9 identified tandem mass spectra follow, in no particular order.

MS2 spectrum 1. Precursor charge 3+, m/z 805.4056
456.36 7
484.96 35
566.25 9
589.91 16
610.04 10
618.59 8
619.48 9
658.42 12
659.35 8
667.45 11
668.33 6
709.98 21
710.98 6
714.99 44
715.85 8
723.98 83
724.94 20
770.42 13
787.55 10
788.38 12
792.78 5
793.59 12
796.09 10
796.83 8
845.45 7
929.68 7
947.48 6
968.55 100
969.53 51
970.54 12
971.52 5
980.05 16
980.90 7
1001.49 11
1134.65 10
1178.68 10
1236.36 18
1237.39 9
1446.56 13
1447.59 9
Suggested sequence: MRYDPNTDDQPIPTTNVPIVK [90%]
Modifications: none
Elemental formula: C105H168N28O35S
Monoisotopic mass: 2413.1948 Da
Order not fixed by the main ion series: M1-D4, P5-Q10, P13-T14, T15-V17, P18-V20
Assigned peaks: 456.36 is y4, 484.96 is y9²⁺, 566.25 is b4, 589.91 is y11²⁺, 618.59 is b10²⁺, 658.42 is b11-H2O²⁺, 667.45 is b11²⁺, 714.99 is b12-H2O²⁺, 723.98 is b12²⁺, 770.42 is y7, 968.55 is y9, 969.53 is y9 13C, 980.05 is b17²⁺, 1134.65 is b20²⁺, 1178.68 is y11, 1236.36 is b10, 1237.39 is b10 13C, 1446.56 is b12, 1447.59 is b12 13C

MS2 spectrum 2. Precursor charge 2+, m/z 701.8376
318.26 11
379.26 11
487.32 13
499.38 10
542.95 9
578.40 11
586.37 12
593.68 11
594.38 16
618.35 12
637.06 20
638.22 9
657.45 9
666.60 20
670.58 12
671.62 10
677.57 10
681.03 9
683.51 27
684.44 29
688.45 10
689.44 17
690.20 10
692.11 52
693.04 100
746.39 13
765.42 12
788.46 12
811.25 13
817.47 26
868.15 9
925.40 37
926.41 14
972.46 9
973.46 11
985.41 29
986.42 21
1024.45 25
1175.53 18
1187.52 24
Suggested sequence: NTYVNLYQEMK [99%]
Modifications: none
Elemental formula: C62H95N15O20S
Monoisotopic mass: 1401.6599 Da
Order not fixed by the main ion series: N1-T2, L6-K11
Assigned peaks: 379.26 is b3, 594.38 is y9²⁺, 693.04 is p-H2O²⁺, 811.25 is y6, 925.40 is y7, 926.41 is y7 13C, 1024.45 is y8, 1187.52 is y9

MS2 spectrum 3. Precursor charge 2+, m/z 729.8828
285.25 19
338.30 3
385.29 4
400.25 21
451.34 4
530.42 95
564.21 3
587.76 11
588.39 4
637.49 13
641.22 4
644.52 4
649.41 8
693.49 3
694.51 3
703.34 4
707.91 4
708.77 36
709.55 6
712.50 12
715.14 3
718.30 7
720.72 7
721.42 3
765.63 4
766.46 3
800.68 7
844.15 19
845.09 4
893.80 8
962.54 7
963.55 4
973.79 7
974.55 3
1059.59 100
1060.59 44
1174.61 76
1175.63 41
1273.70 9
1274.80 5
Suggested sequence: NAVDPPTAEILYR [99%]
Modifications: none
Elemental formula: C65H103N17O21
Monoisotopic mass: 1457.7514 Da
Order not fixed by the main ion series: N1-A2, P6-A8, E9-I10, Y12-R13
Assigned peaks: 285.25 is b3, 338.30 is y2, 400.25 is b4, 451.34 is y3, 530.42 is y9²⁺, 587.76 is y10²⁺, 637.49 is y11²⁺, 693.49 is y5, 962.54 is y8, 963.55 is y8 13C, 1059.59 is y9, 1060.59 is y9 13C, 1174.61 is y10, 1175.63 is y10 13C, 1273.70 is y11, 1274.80 is y11 13C

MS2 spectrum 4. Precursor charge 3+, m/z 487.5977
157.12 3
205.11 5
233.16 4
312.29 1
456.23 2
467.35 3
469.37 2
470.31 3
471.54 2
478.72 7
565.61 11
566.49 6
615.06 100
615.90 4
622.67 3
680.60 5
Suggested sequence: TMVDRLNELLEK [90%]
Modifications: none
Elemental formula: C62H109N17O21S
Monoisotopic mass: 1459.7705 Da
Order not fixed by the main ion series: D4-K12
Assigned peaks: 205.11 is a2, 233.16 is b2, 565.61 is y9²⁺, 615.06 is y10²⁺, 680.60 is y11²⁺

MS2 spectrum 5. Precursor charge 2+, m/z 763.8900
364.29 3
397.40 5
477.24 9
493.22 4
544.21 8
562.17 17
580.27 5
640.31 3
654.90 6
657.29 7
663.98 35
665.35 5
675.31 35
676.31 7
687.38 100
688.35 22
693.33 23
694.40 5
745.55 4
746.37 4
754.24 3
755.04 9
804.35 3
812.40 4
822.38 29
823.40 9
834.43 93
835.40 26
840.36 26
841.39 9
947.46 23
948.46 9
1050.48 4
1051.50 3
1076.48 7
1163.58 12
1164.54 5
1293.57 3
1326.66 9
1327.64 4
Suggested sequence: SIYSELFPLGDASK [99%]
Modifications: none
Elemental formula: C70H107N15O23
Monoisotopic mass: 1525.7664 Da
Order not fixed by the main ion series: S1-I2, P8-L9, G10-A12, S13-K14
Assigned peaks: 364.29 is b3, 477.24 is y5, 562.17 is b5-H2O, 580.27 is b5, 654.90 is y12-H2O²⁺, 663.98 is y12²⁺, 665.35 is a6, 675.31 is b6-H2O, 687.38 is y7, 688.35 is y7 13C, 693.33 is b6, 694.40 is b6 13C, 755.04 is p-H2O²⁺, 812.40 is a7, 822.38 is b7-H2O, 823.40 is b7-H2O 13C, 834.43 is y8, 835.40 is y8 13C, 840.36 is b7, 841.39 is b7 13C, 947.46 is y9, 948.46 is y9 13C, 1050.48 is b9, 1051.50 is b9 13C, 1076.48 is y10, 1163.58 is y11, 1164.54 is y11 13C, 1293.57 is b12, 1326.66 is y12, 1327.64 is y12 13C

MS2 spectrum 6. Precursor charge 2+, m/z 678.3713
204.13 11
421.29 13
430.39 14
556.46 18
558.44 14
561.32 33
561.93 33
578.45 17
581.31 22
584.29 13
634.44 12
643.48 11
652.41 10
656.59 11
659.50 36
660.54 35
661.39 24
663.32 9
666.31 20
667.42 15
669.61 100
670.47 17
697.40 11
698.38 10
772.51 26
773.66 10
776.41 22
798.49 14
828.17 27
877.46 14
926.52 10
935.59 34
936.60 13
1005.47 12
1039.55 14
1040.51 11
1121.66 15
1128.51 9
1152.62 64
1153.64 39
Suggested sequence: AYWYLTQIIGK [99%]
Modifications: none
Elemental formula: C67H98N14O16
Monoisotopic mass: 1354.7285 Da
Order not fixed by the main ion series: A1-Y2, G10-K11
Assigned peaks: 204.13 is y2, 421.29 is b3, 430.39 is y4, 558.44 is y5, 561.32 is y9²⁺, 584.29 is b4, 659.50 is y6, 669.61 is p-H2O²⁺, 697.40 is b5, 772.51 is y7, 773.66 is y7 13C, 798.49 is b6, 926.52 is b7, 935.59 is y8, 936.60 is y8 13C, 1039.55 is b8, 1040.51 is b8 13C, 1121.66 is y9, 1152.62 is b9, 1153.64 is b9 13C

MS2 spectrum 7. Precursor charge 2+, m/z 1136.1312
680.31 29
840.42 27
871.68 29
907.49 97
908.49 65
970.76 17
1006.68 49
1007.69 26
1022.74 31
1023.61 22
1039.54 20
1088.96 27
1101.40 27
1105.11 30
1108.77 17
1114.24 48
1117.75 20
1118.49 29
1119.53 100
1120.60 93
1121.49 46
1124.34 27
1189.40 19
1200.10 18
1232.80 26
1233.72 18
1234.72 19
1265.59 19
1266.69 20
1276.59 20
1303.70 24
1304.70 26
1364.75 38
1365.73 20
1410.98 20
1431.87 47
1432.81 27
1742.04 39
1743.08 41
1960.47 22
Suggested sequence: LITSDPNVQAILVNIFGGIMR [90%]
Modifications: none
Elemental formula: C102H171N27O29S
Monoisotopic mass: 2270.2457 Da
Order not fixed by the main ion series: L1-D5, P6-V8, N14-I15, F16-R21
Assigned peaks: 680.31 is y6, 840.42 is b8, 871.68 is y16²⁺, 907.49 is y8, 908.49 is y8 13C, 1006.68 is y9, 1007.69 is y9 13C, 1039.54 is b10, 1119.53 is y10, 1232.80 is y11, 1233.72 is y11 13C, 1265.59 is b12, 1303.70 is y12, 1364.75 is b13, 1365.73 is b13 13C, 1431.87 is y13, 1432.81 is y13 13C, 1742.04 is y16, 1743.08 is y16 13C

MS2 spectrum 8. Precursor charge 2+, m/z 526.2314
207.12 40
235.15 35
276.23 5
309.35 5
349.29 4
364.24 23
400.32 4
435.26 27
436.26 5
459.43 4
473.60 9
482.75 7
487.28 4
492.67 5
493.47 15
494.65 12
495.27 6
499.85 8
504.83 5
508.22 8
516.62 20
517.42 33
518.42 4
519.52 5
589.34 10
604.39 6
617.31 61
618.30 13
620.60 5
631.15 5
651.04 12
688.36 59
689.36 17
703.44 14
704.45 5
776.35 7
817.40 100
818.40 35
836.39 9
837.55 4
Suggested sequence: SFEAPEDEK [99%]
Modifications: none
Elemental formula: C45H66N10O19
Monoisotopic mass: 1050.4506 Da
Order not fixed by the main ion series: P5-D7, E8-K9
Assigned peaks: 207.12 is a2, 235.15 is b2, 276.23 is y2, 309.35 is y5²⁺, 364.24 is b3, 435.26 is b4, 436.26 is b4 13C, 482.75 is y8²⁺, 517.42 is p-H2O²⁺, 617.31 is y5, 618.30 is y5 13C, 688.36 is y6, 689.36 is y6 13C, 776.35 is b7, 817.40 is y7, 818.40 is y7 13C

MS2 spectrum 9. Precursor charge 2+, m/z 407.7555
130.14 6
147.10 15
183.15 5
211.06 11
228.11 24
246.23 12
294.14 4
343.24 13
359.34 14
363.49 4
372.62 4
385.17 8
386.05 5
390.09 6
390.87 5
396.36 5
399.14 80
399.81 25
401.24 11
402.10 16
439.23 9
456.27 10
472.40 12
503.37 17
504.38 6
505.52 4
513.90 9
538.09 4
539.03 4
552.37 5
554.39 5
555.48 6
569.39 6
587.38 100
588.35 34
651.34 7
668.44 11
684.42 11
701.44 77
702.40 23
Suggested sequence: INDIIVK [98%]
Modifications: none
Elemental formula: C37H67N9O11
Monoisotopic mass: 813.4960 Da
Order not fixed by the main ion series: none
Assigned peaks: 130.14 is y1-NH3, 147.10 is y1, 211.06 is b2-NH3, 228.11 is b2, 246.23 is y2, 294.14 is y5²⁺, 343.24 is b3, 359.34 is y3, 399.14 is p-H2O²⁺, 439.23 is b4-NH3, 456.27 is b4, 472.40 is y4, 552.37 is b5-NH3, 587.38 is y5, 588.35 is y5 13C, 651.34 is b6-NH3, 668.44 is b6, 684.42 is y6-NH3, 701.44 is y6, 702.40 is y6 13C

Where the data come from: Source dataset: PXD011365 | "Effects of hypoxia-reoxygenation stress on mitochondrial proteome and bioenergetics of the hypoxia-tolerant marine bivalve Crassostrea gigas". The biological material was derived from Magallana gigas. Recorded for this sample: material: gill mitochondria; extract: phosphoprotein-enriched mitochondrial proteins. The digestion used trypsin. Expect fragment mass errors of up to 0.5 m/z.